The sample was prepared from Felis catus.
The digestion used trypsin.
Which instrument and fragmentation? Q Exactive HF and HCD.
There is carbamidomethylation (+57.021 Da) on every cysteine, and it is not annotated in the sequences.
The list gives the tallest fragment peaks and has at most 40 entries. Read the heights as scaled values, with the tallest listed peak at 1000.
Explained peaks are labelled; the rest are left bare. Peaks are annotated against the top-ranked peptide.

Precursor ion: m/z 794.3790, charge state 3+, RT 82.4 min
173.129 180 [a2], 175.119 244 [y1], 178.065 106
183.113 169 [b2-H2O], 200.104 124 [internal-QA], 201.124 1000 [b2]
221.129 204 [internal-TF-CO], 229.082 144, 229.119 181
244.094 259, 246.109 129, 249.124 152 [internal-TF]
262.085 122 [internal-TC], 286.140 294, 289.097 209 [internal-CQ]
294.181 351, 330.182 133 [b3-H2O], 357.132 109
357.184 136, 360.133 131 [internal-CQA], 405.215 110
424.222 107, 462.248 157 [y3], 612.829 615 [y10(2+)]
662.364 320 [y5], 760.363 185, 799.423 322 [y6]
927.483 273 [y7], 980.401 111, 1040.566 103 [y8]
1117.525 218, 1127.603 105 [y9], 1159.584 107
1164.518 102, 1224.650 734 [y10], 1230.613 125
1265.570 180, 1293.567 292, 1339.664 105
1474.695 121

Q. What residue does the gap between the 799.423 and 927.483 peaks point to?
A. Delta = 128.060; match: glutamine (Q) (residue mass 128.059).

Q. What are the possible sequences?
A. VTFTCQASFDPSLQHSITWR
Assignment confidence: 0.99

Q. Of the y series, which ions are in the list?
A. y1, y3, y5, y6, y7, y8, y9 and y10.

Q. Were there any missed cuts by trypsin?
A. No.

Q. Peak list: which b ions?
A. b2.

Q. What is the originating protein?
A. L1 cell adhesion molecule (L1CAM, A0ABI7VRW1), residues 774 to 793.